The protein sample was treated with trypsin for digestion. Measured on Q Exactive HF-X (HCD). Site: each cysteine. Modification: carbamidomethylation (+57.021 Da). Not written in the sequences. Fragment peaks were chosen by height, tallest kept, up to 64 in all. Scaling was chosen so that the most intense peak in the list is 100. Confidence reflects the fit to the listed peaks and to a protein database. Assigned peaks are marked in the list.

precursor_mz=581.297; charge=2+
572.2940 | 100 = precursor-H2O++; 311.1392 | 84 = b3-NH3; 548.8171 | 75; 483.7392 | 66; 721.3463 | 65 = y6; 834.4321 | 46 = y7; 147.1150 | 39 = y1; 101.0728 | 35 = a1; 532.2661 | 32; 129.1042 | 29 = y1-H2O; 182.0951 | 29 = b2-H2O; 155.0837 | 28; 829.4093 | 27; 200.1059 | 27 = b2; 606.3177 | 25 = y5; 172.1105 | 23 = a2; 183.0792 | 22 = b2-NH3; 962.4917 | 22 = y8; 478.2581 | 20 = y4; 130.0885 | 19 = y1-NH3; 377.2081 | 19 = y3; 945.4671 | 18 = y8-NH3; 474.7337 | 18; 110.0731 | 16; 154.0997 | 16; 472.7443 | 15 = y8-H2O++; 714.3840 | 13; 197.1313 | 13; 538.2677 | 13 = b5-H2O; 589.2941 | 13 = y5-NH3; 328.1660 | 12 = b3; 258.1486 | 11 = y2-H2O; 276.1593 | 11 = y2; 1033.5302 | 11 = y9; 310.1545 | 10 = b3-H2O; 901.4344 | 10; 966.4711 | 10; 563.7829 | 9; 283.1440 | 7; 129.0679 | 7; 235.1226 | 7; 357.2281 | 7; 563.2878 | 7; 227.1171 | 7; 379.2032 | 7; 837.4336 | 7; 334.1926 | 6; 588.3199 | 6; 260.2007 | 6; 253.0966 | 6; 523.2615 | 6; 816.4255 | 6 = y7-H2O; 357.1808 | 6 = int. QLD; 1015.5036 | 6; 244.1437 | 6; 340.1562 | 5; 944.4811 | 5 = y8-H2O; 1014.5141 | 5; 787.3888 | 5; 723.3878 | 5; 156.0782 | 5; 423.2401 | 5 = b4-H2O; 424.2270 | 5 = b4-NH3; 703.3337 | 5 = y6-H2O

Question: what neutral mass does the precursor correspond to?
1160.579 Da; that is (m/z − 1.00728) times 2.

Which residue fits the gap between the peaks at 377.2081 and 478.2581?
gap=101.0500; residue=threonine (T); residue mass=101.0477

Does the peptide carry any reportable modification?
No, none to report.

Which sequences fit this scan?
QAQLDQTTEK (confident)